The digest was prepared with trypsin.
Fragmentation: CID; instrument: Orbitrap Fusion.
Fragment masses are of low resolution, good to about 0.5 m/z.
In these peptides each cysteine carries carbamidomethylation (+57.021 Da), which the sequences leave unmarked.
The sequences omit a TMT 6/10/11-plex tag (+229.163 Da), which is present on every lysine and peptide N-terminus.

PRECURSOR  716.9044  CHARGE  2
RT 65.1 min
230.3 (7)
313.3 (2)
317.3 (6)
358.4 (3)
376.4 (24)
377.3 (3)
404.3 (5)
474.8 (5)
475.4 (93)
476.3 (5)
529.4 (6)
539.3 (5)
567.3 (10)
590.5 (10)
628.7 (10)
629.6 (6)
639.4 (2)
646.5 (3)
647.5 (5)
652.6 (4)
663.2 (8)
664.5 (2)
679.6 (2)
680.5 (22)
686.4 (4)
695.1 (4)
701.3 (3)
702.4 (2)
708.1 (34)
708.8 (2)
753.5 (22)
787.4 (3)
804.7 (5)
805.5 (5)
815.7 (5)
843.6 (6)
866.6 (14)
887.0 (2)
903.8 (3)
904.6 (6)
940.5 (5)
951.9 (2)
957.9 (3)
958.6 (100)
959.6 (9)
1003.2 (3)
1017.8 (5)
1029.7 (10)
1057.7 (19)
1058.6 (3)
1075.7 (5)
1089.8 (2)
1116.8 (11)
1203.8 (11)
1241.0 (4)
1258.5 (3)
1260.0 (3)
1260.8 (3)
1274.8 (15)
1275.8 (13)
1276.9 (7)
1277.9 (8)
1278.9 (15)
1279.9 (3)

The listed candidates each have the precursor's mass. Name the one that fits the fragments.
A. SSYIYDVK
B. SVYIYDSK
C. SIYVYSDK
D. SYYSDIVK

Result: A, SSYIYDVK.

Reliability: almost certain, 99%
Peak annotations: 317.3: b1 | 358.4: y1-H2O | 376.4: y1 | 404.3: b2 | 475.4: y2 | 476.3: y2 M+1 | 567.3: b3 | 590.5: y3 | 680.5: b4 | 708.1: precursor-H2O 2+ | 753.5: y4 | 843.6: b5 | 866.6: y5 | 940.5: b6-H2O | 958.6: b6 | 959.6: b6 M+1 | 1029.7: y6 | 1057.7: b7 | 1058.6: b7 M+1 | 1116.8: y7